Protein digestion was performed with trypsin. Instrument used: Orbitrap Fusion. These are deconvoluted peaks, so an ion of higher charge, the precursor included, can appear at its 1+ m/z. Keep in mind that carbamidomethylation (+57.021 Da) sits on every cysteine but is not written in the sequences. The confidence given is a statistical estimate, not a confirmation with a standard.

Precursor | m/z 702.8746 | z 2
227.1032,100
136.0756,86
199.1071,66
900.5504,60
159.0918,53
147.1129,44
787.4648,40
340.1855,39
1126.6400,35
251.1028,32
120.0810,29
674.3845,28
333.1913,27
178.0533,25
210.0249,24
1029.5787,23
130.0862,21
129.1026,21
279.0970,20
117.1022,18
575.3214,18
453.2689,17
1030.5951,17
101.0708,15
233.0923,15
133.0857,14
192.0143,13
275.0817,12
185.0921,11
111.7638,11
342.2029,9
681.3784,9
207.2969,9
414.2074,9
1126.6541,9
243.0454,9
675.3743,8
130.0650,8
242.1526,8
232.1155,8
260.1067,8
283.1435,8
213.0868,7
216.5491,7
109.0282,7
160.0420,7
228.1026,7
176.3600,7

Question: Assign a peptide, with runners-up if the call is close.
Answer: YDPELLVELWK (very high)

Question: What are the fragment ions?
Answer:
129.1026 → y(1)-H2O
130.0862 → y(1)-NH3
136.0756 → immonium Y
147.1129 → y(1)
159.0918 → immonium W
185.0921 → int DP-CO
199.1071 → int PE-CO
213.0868 → int DP
227.1032 → int PE
251.1028 → a(2)
279.0970 → b(2)
333.1913 → y(2)
340.1855 → int PEL
342.2029 → int LVE
453.2689 → int PELL
575.3214 → y(4)
674.3845 → y(5)
681.3784 → int PELLVE
787.4648 → y(6)
900.5504 → y(7)
1029.5787 → y(8)
1126.6541 → y(9)

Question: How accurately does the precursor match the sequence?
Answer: Error +0.7 ppm vs. calculated m/z 702.8741.

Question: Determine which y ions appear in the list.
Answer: y1, y2, y4, y5, y6, y7, y8 and y9.

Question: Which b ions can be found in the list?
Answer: b2.